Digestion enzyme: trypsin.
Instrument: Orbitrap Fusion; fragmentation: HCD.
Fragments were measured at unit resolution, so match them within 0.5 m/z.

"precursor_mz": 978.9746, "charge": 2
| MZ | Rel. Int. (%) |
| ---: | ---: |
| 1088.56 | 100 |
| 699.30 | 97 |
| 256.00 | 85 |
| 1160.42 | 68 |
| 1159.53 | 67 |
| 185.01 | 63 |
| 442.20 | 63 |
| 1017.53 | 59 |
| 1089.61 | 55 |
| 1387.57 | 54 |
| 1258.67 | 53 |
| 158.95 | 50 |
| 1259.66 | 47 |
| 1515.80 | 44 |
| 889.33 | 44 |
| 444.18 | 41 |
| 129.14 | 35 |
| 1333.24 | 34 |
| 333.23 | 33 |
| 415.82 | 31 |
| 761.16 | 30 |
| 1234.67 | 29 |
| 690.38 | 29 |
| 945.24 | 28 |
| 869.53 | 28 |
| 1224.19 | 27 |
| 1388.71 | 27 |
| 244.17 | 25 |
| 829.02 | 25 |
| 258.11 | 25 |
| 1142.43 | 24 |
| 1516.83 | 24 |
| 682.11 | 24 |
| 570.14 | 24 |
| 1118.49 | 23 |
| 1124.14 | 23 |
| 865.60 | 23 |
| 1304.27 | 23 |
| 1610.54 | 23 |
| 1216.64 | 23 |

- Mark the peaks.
    333.23 y3 +SAR
  690.38 y6 +EEV
  761.16 y7 +A
  889.33 y8 +Q
  1017.53 y9 +Q
  1088.56 y10 +A
  1159.53 y11 +A
  1258.67 y12 +V
  1387.57 y13 +E
  1515.80 y14 +Q
  185.01 b2 +[Acetyl]-AA
  256.00 b3 +A
  442.20 b4 +W
  570.14 b5 +Q
  699.30 b6 +E
  869.53 b8 +VA
  1142.43 y11-17
  682.11 b6-17
  158.95 imm W
  1089.61 y10 isotope
  1259.66 y12 isotope
  1388.71 y13 isotope
  1516.83 y14 isotope

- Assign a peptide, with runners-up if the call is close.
  [Acetyl]-AAAWQEVAAQQAEEVSAR (very strong)

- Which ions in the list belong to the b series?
  b2, b3, b4, b5, b6 and b8.

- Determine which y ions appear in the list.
  y3, y6, y7, y8, y9, y10, y11, y12, y13 and y14.

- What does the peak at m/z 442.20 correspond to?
  The signal at m/z 442.20 is annotated b4: the first 4 residues (AAAW), charge 1+.